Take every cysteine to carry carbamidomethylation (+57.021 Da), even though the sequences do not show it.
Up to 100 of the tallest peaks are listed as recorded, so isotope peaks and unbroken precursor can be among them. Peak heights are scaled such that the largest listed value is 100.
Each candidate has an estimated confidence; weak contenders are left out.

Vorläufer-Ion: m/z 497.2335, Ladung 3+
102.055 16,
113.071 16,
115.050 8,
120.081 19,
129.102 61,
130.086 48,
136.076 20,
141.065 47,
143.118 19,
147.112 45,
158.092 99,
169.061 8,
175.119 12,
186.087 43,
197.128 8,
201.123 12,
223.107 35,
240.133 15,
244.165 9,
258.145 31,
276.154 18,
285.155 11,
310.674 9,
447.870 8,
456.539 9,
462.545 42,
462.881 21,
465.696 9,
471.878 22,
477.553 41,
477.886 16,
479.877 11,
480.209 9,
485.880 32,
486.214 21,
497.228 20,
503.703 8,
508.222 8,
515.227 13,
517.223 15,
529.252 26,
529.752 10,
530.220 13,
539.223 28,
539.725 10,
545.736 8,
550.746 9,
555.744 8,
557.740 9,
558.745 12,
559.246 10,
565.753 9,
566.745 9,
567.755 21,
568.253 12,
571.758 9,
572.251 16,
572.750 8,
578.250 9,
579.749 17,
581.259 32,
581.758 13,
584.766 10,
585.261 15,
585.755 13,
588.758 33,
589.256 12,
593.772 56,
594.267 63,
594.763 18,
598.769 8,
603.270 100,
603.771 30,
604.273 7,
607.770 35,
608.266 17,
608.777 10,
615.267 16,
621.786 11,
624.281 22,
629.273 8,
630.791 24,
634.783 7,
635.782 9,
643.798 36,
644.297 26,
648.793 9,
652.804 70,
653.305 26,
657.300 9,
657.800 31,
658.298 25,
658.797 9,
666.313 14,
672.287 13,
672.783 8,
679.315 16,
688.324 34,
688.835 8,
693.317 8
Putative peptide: NAVATASIFTAEEK with a calcium ion in place of two protons (+37.947 Da); the site is not settled (90%)
Precursor neutral mass: 1488.679 Da
Peaks accounted for: 102.055 -> imm E | 120.081 -> imm F | 129.102 -> y1-H2O | 130.086 -> y1-NH3 | 147.112 -> y1 | 158.092 -> a2 | 169.061 -> b2-NH3 | 186.087 -> b2 | 258.145 -> y2-H2O | 276.154 -> y2 | 285.155 -> b3 | 497.228 -> p+++ | 508.222 -> y9-H2O++ | 517.223 -> y9++ | 558.745 -> y10-H2O++ | 559.246 -> y10-H2O++ isotope | 567.755 -> y10++ | 568.253 -> y10++ isotope | 594.267 -> y11-H2O++ | 603.270 -> y11++ | 603.771 -> y11++ isotope | 604.273 -> y11++ 2nd isotope | 643.798 -> y12-H2O++ | 644.297 -> y12-H2O++ isotope | 652.804 -> y12++ | 653.305 -> y12++ isotope | 679.315 -> y13-H2O++ | 688.324 -> y13++

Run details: Species sampled: Marchantia polymorpha. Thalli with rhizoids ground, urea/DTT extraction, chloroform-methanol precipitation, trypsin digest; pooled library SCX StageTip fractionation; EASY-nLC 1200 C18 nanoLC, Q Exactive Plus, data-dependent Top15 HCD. Experimental condition: run type: fraction series; material: thallus with rhizoids; pooled conditions: Tak-1, Tak-2, Mpfer-1, Mpmri-1; extract: strong cation exchange fractionation; fraction: SCX fraction 5. Digestion: trypsin. MS2 spectra: HCD, acquired on Q Exactive Plus.